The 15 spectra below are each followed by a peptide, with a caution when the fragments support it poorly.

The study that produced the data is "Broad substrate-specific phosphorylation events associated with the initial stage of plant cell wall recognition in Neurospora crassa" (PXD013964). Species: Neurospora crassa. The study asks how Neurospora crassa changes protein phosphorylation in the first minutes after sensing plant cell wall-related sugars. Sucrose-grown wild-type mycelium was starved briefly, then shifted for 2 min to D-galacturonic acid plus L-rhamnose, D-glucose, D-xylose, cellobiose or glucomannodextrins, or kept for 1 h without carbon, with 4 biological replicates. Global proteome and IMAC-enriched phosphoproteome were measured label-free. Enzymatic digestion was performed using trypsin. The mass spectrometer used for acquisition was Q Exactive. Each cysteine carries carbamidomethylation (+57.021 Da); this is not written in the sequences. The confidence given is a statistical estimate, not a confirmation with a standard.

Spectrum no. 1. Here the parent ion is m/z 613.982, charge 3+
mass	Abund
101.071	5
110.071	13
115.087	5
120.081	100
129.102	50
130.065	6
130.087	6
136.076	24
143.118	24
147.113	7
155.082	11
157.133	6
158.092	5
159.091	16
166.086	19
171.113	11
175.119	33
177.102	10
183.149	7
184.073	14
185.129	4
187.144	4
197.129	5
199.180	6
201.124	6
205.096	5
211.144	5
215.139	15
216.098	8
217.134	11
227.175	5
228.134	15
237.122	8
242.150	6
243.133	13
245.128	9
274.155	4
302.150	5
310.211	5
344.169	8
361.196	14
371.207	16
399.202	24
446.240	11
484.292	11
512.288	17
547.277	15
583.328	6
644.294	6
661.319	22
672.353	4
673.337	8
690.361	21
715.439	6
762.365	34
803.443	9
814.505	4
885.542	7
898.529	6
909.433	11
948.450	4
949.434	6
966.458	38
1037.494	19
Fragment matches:
| m/z | ion |
|---|---|
| 175.119 | y1 +R |
| 361.196 | y2 +W |
| 547.277 | y3 +W |
| 661.319 | y4 +N |
| 762.365 | y5 +T |
| 909.433 | y6 +F |
| 966.458 | y7 +G |
| 1037.494 | y8 +A |
| 446.240 | b4 |
| 690.361 | b6 +PF |
| 803.443 | b7 +L |
| 158.092 | y1-NH3 |
| 344.169 | y2-NH3 |
| 644.294 | y4-NH3 |
| 948.450 | y7-H2O |
| 949.434 | y7-NH3 |
| 274.155 | b2-H2O |
| 371.207 | b3-H2O |
| 672.353 | b6-H2O |
| 673.337 | b6-NH3 |
| 155.082 | internal-PG |
| 157.133 | internal-LA-CO |
| 177.102 | internal-GF-CO |
| 185.129 | internal-LA |
| 205.096 | internal-GF |
| 216.098 | internal-TN |
| 217.134 | internal-PF-CO |
| 242.150 | internal-LAG |
| 245.128 | internal-PF |
| 302.150 | internal-GPF |
| 399.202 | internal-PGPF |
| 512.288 | internal-PGPFL |
| 120.081 | imm. F |
| 136.076 | imm. Y |
| 159.091 | imm. W |
Suggested sequence: KYPGPFLAGFTNWWR, confident
Organism: Neurospora crassa; Observed mass: 1838.924 Da; Order not fixed by the main ion series: K1-G4, P5-F6

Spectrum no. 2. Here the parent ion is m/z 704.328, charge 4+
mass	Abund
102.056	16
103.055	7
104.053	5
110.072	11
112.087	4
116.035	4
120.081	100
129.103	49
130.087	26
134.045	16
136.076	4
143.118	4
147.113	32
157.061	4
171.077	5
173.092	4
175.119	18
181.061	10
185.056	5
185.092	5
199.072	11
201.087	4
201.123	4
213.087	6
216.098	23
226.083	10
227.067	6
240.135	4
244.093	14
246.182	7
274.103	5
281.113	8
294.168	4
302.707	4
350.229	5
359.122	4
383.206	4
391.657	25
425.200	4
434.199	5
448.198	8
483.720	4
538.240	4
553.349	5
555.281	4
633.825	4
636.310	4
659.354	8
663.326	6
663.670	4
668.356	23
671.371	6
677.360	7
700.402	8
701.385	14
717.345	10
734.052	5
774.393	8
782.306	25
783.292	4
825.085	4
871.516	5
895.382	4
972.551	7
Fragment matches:
| m/z | ion |
|---|---|
| 147.113 | y1 +K |
| 246.182 | y2 +V |
| 350.229 | y6 2+ |
| 871.516 | y8 +GD |
| 972.551 | y9 +T |
| 244.093 | b2 +NE |
| 359.122 | b3 +D |
| 129.103 | y1-H2O |
| 130.087 | y1-NH3 |
| 226.083 | b2-H2O |
| 227.067 | b2-NH3 |
| 216.098 | a2 |
| 274.103 | internal-DGT |
| 102.056 | imm. E |
| 104.053 | imm. M |
| 110.072 | imm. H |
| 112.087 | imm. R-NH3 |
| 136.076 | imm. Y |
Suggested sequence: NEDGTLVHRYSGGAS[+79.9663]SMTGDRPVTVK, unlikely; NEDGTLVHRYSGGASS[+79.9663]MTGDRPVTVK, unlikely; NEDGTLVHRYS[+79.9663]GGASSMTGDRPVTVK, unlikely; NEDGT[+79.9663]LVHRYSGGASSMTGDRPVTVK, unlikely
Observed mass: 2813.283 Da

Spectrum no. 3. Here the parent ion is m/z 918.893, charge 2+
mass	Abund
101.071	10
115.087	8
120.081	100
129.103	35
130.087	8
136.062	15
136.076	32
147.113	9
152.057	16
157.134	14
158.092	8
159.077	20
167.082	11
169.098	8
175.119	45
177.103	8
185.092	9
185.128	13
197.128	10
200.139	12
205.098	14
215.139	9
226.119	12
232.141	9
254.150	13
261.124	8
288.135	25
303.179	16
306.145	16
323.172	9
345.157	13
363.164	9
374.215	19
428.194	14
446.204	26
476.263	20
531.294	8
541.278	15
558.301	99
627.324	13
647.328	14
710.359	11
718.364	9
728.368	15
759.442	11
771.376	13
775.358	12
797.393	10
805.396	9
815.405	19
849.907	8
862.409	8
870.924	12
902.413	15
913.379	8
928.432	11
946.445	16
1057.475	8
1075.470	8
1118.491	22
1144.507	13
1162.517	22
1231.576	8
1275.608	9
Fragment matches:
| m/z | ion |
|---|---|
| 175.119 | y1 +R |
| 303.179 | y2 +Q |
| 374.215 | y3 +A |
| 558.301 | y5 +PS |
| 913.379 | y8 +STS[+79.9663] |
| 159.077 | b2 +TG |
| 306.145 | b3 +F |
| 363.164 | b4 +G |
| 158.092 | y1-NH3 |
| 541.278 | y5-NH3 |
| 627.324 | y6-H3PO4 |
| 728.368 | y7-H3PO4 |
| 815.405 | y8-H3PO4 |
| 946.445 | y9-H3PO4 |
| 1162.517 | y11-H3PO4 |
| 1275.608 | y12-H3PO4 |
| 288.135 | b3-H2O |
| 345.157 | b4-H2O |
| 446.204 | b5-H2O |
| 775.358 | b8-H2O |
| 167.082 | internal-PS-H2O |
| 177.103 | internal-GF-CO |
| 185.092 | internal-PS |
| 197.128 | internal-TL-H2O |
| 205.098 | internal-GF |
| 215.139 | internal-TL |
| 101.071 | imm. Q |
| 120.081 | imm. F |
Suggested sequence: TGFGTLSEMSTS[+79.9663]PSAQR, confident
Organism: Neurospora crassa; Observed mass: 1835.771 Da; Order not fixed by the main ion series: T1-G2, T5-M9, S10-S12, P13-S14

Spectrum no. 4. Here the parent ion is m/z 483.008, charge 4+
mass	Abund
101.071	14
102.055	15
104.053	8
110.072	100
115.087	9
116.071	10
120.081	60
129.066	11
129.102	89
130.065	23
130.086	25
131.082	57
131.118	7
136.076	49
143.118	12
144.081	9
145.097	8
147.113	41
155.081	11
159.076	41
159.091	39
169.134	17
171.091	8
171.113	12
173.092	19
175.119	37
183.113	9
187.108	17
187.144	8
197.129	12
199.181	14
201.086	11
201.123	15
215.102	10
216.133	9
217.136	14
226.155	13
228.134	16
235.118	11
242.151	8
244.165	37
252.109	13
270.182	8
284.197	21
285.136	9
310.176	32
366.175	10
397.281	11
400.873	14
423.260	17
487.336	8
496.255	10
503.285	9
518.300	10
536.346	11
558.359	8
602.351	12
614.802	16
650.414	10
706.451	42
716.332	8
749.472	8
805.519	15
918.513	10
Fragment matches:
| m/z | ion |
|---|---|
| 147.113 | y1 +K |
| 244.165 | y2 +P |
| 503.285 | y5 +TSA |
| 602.351 | y6 +V |
| 252.109 | b2 +HN |
| 614.802 | b9 2+ |
| 129.102 | y1-H2O |
| 130.086 | y1-NH3 |
| 226.155 | y2-H2O |
| 918.513 | y9-NH3 |
| 102.055 | imm. E |
| 110.072 | imm. H |
| 159.091 | imm. W |
Suggested sequence: HNKLEWWPHVVTSAPK, probable
Organism: Neurospora crassa; Observed mass: 1928.003 Da; Order not fixed by the main ion series: H1-N2, K3-H9, T12-A14

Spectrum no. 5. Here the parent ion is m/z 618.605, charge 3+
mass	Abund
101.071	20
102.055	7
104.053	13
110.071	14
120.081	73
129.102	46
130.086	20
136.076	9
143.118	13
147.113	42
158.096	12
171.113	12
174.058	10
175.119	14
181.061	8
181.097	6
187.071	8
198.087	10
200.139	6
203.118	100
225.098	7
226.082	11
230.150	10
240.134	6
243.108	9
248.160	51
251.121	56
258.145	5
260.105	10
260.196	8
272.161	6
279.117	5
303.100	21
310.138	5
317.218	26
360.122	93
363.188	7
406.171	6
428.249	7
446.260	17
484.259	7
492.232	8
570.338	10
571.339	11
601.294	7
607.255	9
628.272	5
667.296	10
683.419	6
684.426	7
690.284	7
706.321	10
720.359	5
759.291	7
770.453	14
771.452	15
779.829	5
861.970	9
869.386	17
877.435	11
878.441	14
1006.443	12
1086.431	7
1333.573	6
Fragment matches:
| m/z | ion |
|---|---|
| 147.113 | y1 +K |
| 248.160 | y2 +T |
| 363.188 | y3 +D |
| 492.232 | y4 +E |
| 607.255 | y5 +D |
| 706.321 | y6 +V |
| 869.386 | y7 +Y |
| 1006.443 | y8 +H |
| 1333.573 | y11 +PTE |
| 667.296 | y11 2+ |
| 279.117 | b2 +FM |
| 129.102 | y1-H2O |
| 130.086 | y1-NH3 |
| 230.150 | y2-H2O |
| 779.829 | y13-NH3 2+ |
| 251.121 | a2 |
| 628.272 | internal-PTEHY |
| 101.071 | imm. Q |
| 102.055 | imm. E |
| 104.053 | imm. M |
| 110.071 | imm. H |
| 120.081 | imm. F |
| 136.076 | imm. Y |
Suggested sequence: FMQNPTEHYVDEDTK, confident
Organism: Neurospora crassa; Observed mass: 1852.793 Da; Order not fixed by the main ion series: F1-M2, Q3-N4, P5-E7

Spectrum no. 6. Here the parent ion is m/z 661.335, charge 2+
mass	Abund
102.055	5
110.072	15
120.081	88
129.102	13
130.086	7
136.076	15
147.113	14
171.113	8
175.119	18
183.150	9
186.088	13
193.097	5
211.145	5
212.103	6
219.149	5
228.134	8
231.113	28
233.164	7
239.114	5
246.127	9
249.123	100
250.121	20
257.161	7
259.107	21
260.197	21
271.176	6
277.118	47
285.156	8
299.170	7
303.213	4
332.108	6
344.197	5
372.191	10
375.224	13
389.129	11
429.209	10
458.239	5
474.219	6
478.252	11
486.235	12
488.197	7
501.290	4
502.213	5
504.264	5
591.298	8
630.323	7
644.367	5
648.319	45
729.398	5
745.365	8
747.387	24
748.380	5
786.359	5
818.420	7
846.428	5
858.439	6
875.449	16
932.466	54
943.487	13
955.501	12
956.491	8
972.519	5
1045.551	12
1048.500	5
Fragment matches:
| m/z | ion |
|---|---|
| 147.113 | y1 +K |
| 260.197 | y2 +L |
| 375.224 | y3 +D |
| 504.264 | y4 +E |
| 591.298 | y5 +S |
| 648.319 | y6 +G |
| 747.387 | y7 +V |
| 875.449 | y9 +GA |
| 932.466 | y10 +G |
| 1045.551 | y11 +I |
| 277.118 | b2 +EF |
| 129.102 | y1-H2O |
| 130.086 | y1-NH3 |
| 259.107 | b2-H2O |
| 372.191 | b3-H2O |
| 429.209 | b4-H2O |
| 486.235 | b5-H2O |
| 102.055 | a1 |
| 249.123 | a2 |
| 171.113 | internal-IG |
| 186.088 | internal-GGA |
| 228.134 | internal-IGG |
| 285.156 | internal-GGAV |
| 299.170 | internal-IGGA |
| 332.108 | internal-SED |
| 389.129 | internal-GSED |
| 120.081 | imm. F |
Suggested sequence: EFIGGAVGSEDLK, confident
Organism: Neurospora crassa; Observed mass: 1320.655 Da; Order not fixed by the main ion series: E1-F2, G5-A6

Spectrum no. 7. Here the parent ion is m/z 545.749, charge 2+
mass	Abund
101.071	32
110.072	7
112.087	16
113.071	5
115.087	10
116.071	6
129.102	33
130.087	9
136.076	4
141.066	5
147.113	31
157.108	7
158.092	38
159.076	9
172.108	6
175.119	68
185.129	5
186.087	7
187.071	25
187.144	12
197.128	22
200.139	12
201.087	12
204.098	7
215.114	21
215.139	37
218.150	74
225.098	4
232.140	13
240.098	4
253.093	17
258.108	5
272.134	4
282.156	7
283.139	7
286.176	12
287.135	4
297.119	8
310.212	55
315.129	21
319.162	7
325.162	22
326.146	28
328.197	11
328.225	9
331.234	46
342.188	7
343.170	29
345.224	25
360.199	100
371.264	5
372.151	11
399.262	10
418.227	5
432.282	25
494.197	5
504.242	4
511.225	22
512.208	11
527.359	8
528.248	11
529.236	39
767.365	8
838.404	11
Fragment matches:
| m/z | ion |
|---|---|
| 175.119 | y1 +R |
| 767.365 | y7 |
| 838.404 | y8 +A |
| 253.093 | b2 +DH |
| 157.108 | y1-H2O |
| 158.092 | y1-NH3 |
| 287.135 | y2-NH3 |
| 225.098 | a2 |
| 110.072 | imm. H |
| 112.087 | imm. R-NH3 |
Suggested sequence: DHASASAFER, probable
Organism: Neurospora crassa; Observed mass: 1089.483 Da; Order not fixed by the main ion series: D1-H2, S4-E9

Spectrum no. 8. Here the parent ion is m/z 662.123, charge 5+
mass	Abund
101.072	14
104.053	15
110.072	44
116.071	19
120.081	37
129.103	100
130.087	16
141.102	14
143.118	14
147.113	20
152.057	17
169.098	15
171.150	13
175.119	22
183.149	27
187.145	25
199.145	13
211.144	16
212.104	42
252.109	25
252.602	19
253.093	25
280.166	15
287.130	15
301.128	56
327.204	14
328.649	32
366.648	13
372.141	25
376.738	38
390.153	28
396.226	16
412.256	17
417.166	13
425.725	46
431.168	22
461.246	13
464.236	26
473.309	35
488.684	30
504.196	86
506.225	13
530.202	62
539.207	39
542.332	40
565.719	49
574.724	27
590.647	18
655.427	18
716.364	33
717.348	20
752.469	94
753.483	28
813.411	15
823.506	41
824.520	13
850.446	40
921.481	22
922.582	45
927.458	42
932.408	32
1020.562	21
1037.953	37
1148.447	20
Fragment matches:
| m/z | ion |
|---|---|
| 147.113 | y1 +K |
| 473.309 | y4 +PTK |
| 850.446 | y7 +PLS[+79.9663] |
| 425.725 | y7 2+ |
| 921.481 | y8 +A |
| 461.246 | y8 2+ |
| 253.093 | b2 +DH |
| 390.153 | b3 +H |
| 504.196 | b4 +N |
| 252.602 | b4 2+ |
| 301.128 | b5 2+ +P |
| 366.648 | b6 2+ +M |
| 431.168 | b7 2+ +E |
| 488.684 | b8 2+ +D |
| 539.207 | b9 2+ +T |
| 1148.447 | b10 +A |
| 574.724 | b10 2+ |
| 932.408 | b16 2+ |
| 1037.953 | b18 2+ +PN |
| 129.103 | y1-H2O |
| 130.087 | y1-NH3 |
| 542.332 | y5-H3PO4 |
| 752.469 | y7-H3PO4 |
| 376.738 | y7-H3PO4 2+ |
| 823.506 | y8-H3PO4 |
| 412.256 | y8-H3PO4 2+ |
| 922.582 | y9-H3PO4 |
| 372.141 | b3-H2O |
| 530.202 | b9-H2O 2+ |
| 565.719 | b10-H2O 2+ |
| 141.102 | internal-AP-CO |
| 169.098 | internal-AP |
| 171.150 | internal-VV-CO |
| 183.149 | internal-PI-CO |
| 199.145 | internal-VV |
| 211.144 | internal-PI |
| 212.104 | internal-NP |
| 252.109 | internal-HN |
| 327.204 | internal-NLV |
| 506.225 | internal-KFDD |
| 716.364 | internal-PIKFDD |
| 104.053 | imm. M |
| 110.072 | imm. H |
| 120.081 | imm. F |
Suggested sequence: DHHNPMEDTAPIKFDDPNLVVAPLS[+79.9663]PTKK, confident
Organism: Neurospora crassa; Observed mass: 3305.579 Da; Order not fixed by the main ion series: D1-H2, P11-D16, P17-N18, L19-V21, P23-S25, P26-K28

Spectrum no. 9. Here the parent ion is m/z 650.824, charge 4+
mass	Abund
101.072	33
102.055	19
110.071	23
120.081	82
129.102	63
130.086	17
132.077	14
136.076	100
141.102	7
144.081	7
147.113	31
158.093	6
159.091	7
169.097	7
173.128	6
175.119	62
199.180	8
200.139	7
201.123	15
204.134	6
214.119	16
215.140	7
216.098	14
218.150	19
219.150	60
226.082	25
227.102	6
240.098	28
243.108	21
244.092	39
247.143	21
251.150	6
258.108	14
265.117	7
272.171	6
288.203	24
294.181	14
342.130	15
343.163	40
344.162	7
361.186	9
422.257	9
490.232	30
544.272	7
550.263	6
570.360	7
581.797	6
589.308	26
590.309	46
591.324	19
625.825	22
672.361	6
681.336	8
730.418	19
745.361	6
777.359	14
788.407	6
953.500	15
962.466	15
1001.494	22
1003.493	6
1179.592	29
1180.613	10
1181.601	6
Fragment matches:
| m/z | ion |
|---|---|
| 147.113 | y1 +K |
| 218.150 | y2 +A |
| 953.500 | y8 |
| 1179.592 | y10 +PE |
| 590.309 | y10 2+ |
| 625.825 | y11 2+ +A |
| 247.143 | b2 +FV |
| 361.186 | b3 +N |
| 490.232 | b4 +E |
| 589.308 | b5 +V |
| 129.102 | y1-H2O |
| 130.086 | y1-NH3 |
| 200.139 | y2-H2O |
| 201.123 | y2-NH3 |
| 581.797 | y10-NH3 2+ |
| 681.336 | y12-NH3 2+ |
| 745.361 | y13-H2O 2+ |
| 344.162 | b3-NH3 |
| 219.150 | a2 |
| 141.102 | internal-AP-CO |
| 169.097 | internal-AP |
| 214.119 | internal-VN |
| 216.098 | internal-NE-CO |
| 226.082 | internal-NE-H2O |
| 227.102 | internal-PE |
| 240.098 | internal-EQ-H2O |
| 243.108 | internal-NQ |
| 244.092 | internal-NE |
| 251.150 | internal-HL |
| 258.108 | internal-EQ |
| 342.130 | internal-PED |
| 343.163 | internal-VNE |
| 101.072 | imm. Q |
| 102.055 | imm. E |
| 110.071 | imm. H |
| 120.081 | imm. F |
| 136.076 | imm. Y |
Suggested sequence: FVNEVVNQYEQAPEDQKNHLAK, probable
Organism: Neurospora crassa; Observed mass: 2599.267 Da; Order not fixed by the main ion series: F1-V2, V6-Q11, P13-E14, D15-L20

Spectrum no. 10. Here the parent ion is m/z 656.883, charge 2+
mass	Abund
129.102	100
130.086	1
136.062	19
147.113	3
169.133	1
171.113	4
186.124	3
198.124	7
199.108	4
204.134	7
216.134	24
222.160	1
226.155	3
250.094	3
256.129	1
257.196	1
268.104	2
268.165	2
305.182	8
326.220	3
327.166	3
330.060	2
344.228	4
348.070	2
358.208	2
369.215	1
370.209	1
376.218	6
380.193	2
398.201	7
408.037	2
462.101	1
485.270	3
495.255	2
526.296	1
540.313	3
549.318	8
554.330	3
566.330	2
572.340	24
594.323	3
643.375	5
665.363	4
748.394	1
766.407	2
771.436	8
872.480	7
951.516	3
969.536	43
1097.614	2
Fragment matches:
| m/z | ion |
|---|---|
| 147.113 | y1 +K |
| 204.134 | y2 +G |
| 305.182 | y3 +T |
| 376.218 | y4 +A |
| 572.340 | y6 +PV |
| 643.375 | y7 +A |
| 771.436 | y9 +GA |
| 872.480 | y10 +T |
| 969.536 | y11 +P |
| 485.270 | y11 2+ |
| 549.318 | y12 2+ +K |
| 216.134 | b2 +SK |
| 344.228 | b3 +K |
| 129.102 | y1-H2O |
| 130.086 | y1-NH3 |
| 186.124 | y2-H2O |
| 358.208 | y4-H2O |
| 554.330 | y6-H2O |
| 951.516 | y11-H2O |
| 540.313 | y12-H2O 2+ |
| 198.124 | b2-H2O |
| 199.108 | b2-NH3 |
| 326.220 | b3-H2O |
| 171.113 | internal-VA |
| 226.155 | internal-KP |
| 256.129 | internal-PTG |
| 257.196 | internal-KK |
| 268.165 | internal-APV |
| 327.166 | internal-PTGA |
| 369.215 | internal-PVAT |
| 398.201 | internal-PTGAA |
| 495.255 | internal-PTGAAP |
Suggested sequence: SKKPTGAAPVATGK, confident
Organism: Neurospora crassa; Observed mass: 1311.751 Da; Order not fixed by the main ion series: S1-K2, G6-A7, P9-V10

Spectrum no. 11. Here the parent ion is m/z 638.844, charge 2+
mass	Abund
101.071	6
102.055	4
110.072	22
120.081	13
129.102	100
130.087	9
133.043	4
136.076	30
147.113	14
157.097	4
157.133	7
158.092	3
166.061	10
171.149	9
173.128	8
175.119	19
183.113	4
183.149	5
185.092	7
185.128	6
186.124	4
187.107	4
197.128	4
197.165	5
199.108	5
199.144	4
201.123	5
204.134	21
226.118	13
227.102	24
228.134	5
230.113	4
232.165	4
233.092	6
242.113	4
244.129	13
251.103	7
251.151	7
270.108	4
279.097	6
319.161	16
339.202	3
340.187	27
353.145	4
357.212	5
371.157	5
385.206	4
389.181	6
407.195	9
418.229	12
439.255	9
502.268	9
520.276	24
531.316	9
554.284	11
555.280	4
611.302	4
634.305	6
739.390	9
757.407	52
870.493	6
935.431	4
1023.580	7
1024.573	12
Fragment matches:
| m/z | ion |
|---|---|
| 147.113 | y1 +K |
| 204.134 | y2 +G |
| 319.161 | y3 +D |
| 418.229 | y4 +V |
| 531.316 | y5 +I |
| 757.407 | y7 +PE |
| 870.493 | y8 +I |
| 279.097 | b2 +YD |
| 407.195 | b3 +K |
| 520.276 | b4 +I |
| 129.102 | y1-H2O |
| 130.087 | y1-NH3 |
| 186.124 | y2-H2O |
| 187.107 | y2-NH3 |
| 389.181 | b3-H2O |
| 502.268 | b4-H2O |
| 251.103 | a2 |
| 340.187 | internal-IPE |
| 357.212 | internal-DKI |
| 385.206 | internal-IVDG |
| 439.255 | internal-PEIV |
| 554.284 | internal-PEIVD |
| 611.302 | internal-PEIVDG |
| 102.055 | imm. E |
| 136.076 | imm. Y |
Suggested sequence: YDKIPEIVDGK, confident
Organism: Neurospora crassa; Observed mass: 1275.673 Da; Order not fixed by the main ion series: Y1-D2, P5-E6

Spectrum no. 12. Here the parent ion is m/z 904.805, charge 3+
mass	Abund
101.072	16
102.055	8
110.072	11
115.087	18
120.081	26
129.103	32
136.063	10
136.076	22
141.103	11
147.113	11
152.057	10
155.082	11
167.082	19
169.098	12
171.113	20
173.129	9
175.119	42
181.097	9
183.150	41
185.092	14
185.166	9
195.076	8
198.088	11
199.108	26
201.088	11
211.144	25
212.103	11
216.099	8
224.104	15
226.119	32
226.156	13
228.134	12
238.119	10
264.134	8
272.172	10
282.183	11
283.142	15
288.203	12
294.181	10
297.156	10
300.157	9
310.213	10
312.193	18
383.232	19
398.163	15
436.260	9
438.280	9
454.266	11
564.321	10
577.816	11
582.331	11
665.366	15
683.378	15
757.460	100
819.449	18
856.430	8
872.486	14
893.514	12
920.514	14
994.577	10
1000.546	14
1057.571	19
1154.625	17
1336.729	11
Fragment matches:
| m/z | ion |
|---|---|
| 175.119 | y1 +R |
| 288.203 | y2 +L |
| 757.460 | y7 |
| 872.486 | y8 +D |
| 1000.546 | y10 +GA |
| 1057.571 | y11 +G |
| 1154.625 | y12 +P |
| 577.816 | y12 2+ |
| 199.108 | b2 +TP |
| 312.193 | b3 +I |
| 383.232 | b4 +A |
| 454.266 | b5 +A |
| 582.331 | b7 +GA |
| 683.378 | b8 +T |
| 893.514 | b10 +PI |
| 1336.729 | y14-H3PO4 |
| 181.097 | b2-H2O |
| 294.181 | b3-H2O |
| 436.260 | b5-H2O |
| 564.321 | b7-H2O |
| 665.366 | b8-H2O |
| 171.113 | a2 |
| 155.082 | internal-PG |
| 183.150 | internal-PI-CO |
| 198.088 | internal-QS-H2O |
| 211.144 | internal-PI |
| 212.103 | internal-PGG |
| 216.099 | internal-QS |
| 228.134 | internal-VQ |
| 282.183 | internal-PIA |
| 283.142 | internal-PGGA |
| 300.157 | internal-PTT |
| 310.213 | internal-PIV |
| 101.072 | imm. Q |
Suggested sequence: TPIAAGATPIVQSALS[+79.9663]PGGADPTTAVLR, probable; TPIAAGATPIVQS[+79.9663]ALSPGGADPTTAVLR, unlikely
Organism: Neurospora crassa; Observed mass: 2711.393 Da; Order not fixed by the main ion series: T1-P2, G6-A7, P9-I10, V11-S16, G19-A20, P22-V26

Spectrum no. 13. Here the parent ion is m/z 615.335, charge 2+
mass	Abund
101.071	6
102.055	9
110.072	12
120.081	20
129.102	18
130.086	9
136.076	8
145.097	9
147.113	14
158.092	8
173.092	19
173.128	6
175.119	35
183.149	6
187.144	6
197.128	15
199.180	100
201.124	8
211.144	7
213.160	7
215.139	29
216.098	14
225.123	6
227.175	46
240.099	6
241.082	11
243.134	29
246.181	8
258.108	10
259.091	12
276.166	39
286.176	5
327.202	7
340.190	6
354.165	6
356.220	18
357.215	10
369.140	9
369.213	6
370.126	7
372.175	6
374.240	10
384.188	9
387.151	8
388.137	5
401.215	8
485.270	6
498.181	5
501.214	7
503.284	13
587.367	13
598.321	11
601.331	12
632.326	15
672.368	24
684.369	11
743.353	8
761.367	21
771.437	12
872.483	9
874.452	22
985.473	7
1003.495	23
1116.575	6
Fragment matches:
| m/z | ion |
|---|---|
| 147.113 | y1 +K |
| 246.181 | y2 +V |
| 374.240 | y3 +Q |
| 503.284 | y4 +E |
| 632.326 | y5 +E |
| 761.367 | y6 +E |
| 874.452 | y7 +I |
| 1003.495 | y8 +E |
| 1116.575 | y9 +L |
| 227.175 | b2 +IL |
| 356.220 | b3 +E |
| 129.102 | y1-H2O |
| 130.086 | y1-NH3 |
| 357.215 | y3-NH3 |
| 485.270 | y4-H2O |
| 743.353 | y6-H2O |
| 199.180 | a2 |
| 354.165 | internal-EIE-H2O |
| 369.140 | internal-EEQ-H2O |
| 370.126 | internal-EEE-H2O |
| 372.175 | internal-EIE |
| 387.151 | internal-EEQ |
| 388.137 | internal-EEE |
| 101.071 | imm. Q |
| 102.055 | imm. E |
Suggested sequence: ILEIEEEQVK, confident
Organism: Neurospora crassa; Observed mass: 1228.655 Da; Order not fixed by the main ion series: none

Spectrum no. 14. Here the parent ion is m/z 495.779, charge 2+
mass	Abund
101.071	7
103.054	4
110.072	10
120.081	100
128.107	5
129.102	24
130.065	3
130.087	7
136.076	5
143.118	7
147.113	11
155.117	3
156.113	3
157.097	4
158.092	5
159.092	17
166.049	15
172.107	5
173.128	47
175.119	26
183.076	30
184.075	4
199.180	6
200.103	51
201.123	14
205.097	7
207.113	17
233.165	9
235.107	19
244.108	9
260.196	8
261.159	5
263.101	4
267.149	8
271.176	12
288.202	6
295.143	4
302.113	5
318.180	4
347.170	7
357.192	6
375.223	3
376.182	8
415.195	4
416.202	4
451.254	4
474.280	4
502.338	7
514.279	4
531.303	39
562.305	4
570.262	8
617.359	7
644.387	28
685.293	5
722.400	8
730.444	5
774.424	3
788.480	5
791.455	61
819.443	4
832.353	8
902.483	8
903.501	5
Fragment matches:
| m/z | ion |
|---|---|
| 175.119 | y1 +R |
| 288.202 | y2 +L |
| 474.280 | y3 +W |
| 531.303 | y4 +G |
| 644.387 | y5 +L |
| 791.455 | y6 +F |
| 200.103 | b2 +AQ |
| 347.170 | b3 +F |
| 158.092 | y1-NH3 |
| 271.176 | y2-NH3 |
| 514.279 | y4-NH3 |
| 774.424 | y6-NH3 |
| 902.483 | y7-NH3 |
| 183.076 | b2-NH3 |
| 172.107 | a2 |
| 233.165 | internal-FL-CO |
| 244.108 | internal-GW |
| 261.159 | internal-FL |
| 318.180 | internal-FLG |
| 357.192 | internal-LGW |
| 101.071 | imm. Q |
| 120.081 | imm. F |
| 159.092 | imm. W |
Suggested sequence: AQFLGWLR, confident
Organism: Neurospora crassa; Observed mass: 989.543 Da; Order not fixed by the main ion series: A1-Q2

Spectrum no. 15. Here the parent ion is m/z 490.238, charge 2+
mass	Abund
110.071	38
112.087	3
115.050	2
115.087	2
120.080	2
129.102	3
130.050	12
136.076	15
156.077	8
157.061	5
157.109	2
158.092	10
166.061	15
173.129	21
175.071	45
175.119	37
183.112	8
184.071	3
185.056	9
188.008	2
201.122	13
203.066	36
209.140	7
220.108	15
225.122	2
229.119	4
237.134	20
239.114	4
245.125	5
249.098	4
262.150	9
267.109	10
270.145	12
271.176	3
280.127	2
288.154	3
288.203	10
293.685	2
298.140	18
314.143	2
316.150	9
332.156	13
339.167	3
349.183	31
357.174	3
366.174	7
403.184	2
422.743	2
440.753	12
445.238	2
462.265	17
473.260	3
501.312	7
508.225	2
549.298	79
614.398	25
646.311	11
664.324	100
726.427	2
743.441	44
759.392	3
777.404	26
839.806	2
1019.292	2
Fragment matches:
| m/z | ion |
|---|---|
| 175.119 | y1 +R |
| 262.150 | y2 +S |
| 349.183 | y3 +S |
| 462.265 | y4 +L |
| 549.298 | y5 +S |
| 664.324 | y6 +D |
| 777.404 | y7 +L |
| 203.066 | b2 +DS |
| 316.150 | b3 +L |
| 157.109 | y1-H2O |
| 158.092 | y1-NH3 |
| 245.125 | y2-NH3 |
| 332.156 | y3-NH3 |
| 445.238 | y4-NH3 |
| 646.311 | y6-H2O |
| 759.392 | y7-H2O |
| 185.056 | b2-H2O |
| 298.140 | b3-H2O |
| 175.071 | a2 |
| 288.154 | a3 |
| 173.129 | internal-SL-CO |
| 183.112 | internal-SL-H2O |
| 201.122 | internal-SL |
| 229.119 | internal-LD |
| 403.184 | internal-SLDS |
| 112.087 | imm. R-NH3 |
Suggested sequence: DSLDSLSSR, confident
Organism: Neurospora crassa; Observed mass: 978.461 Da; Order not fixed by the main ion series: D1-S2